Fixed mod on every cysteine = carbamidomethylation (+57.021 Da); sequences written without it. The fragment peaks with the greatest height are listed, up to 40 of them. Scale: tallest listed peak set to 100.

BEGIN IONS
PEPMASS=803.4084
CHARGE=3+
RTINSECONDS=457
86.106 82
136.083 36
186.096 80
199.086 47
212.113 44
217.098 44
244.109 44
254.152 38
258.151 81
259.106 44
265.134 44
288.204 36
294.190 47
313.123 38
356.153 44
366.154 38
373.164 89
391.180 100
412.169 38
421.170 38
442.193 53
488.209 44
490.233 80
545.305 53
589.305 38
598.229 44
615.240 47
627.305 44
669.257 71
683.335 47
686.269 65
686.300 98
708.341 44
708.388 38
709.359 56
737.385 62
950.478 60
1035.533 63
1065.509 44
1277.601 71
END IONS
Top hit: VDQFVILEENSVGQISLENFK, 60%
Peak assignments:
  737.385 y6
  1035.533 y9
  490.233 b4
  589.305 b5

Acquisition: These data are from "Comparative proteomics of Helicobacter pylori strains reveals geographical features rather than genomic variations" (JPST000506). Conditions of this sample: organism: Helicobacter pylori. Proteins were proteolysed with trypsin.